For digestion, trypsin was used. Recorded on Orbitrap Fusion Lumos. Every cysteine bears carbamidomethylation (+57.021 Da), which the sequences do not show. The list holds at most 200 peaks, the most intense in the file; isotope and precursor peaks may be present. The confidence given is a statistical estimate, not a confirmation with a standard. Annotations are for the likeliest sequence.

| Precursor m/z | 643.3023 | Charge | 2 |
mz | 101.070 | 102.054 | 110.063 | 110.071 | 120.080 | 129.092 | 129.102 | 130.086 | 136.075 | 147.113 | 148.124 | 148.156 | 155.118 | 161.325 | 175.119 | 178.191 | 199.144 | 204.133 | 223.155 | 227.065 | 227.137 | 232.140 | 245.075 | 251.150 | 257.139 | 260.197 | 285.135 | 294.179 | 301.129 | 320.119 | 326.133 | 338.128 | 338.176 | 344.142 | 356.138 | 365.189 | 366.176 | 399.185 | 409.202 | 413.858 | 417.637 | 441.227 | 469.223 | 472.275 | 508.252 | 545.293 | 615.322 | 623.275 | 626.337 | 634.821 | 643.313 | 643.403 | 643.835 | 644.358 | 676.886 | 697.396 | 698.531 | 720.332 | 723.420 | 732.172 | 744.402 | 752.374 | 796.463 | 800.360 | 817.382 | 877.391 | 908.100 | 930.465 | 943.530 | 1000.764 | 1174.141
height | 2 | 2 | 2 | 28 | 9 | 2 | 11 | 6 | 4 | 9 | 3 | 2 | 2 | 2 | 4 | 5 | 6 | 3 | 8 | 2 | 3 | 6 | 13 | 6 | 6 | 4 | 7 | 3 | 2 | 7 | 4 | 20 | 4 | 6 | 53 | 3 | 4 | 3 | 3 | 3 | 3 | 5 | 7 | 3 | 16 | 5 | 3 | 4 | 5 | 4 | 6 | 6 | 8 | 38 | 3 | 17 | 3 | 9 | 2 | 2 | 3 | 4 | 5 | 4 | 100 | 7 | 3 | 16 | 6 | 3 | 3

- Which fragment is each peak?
  y7+	817.382
b3+	356.138
imm H	110.071
b3-H2O+	338.128
y4+	508.252
y8+	930.465
y6+	720.332
imm F	120.080
HL-CO internal	223.155
b4+	469.223
y2+	232.140
HL internal	251.150
a4+	441.227
y1+	175.119
y7-NH3+	800.360
y5+	623.275
imm E	102.054

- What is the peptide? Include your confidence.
  MSHLPPDFEGR
Certainty: confident, 99%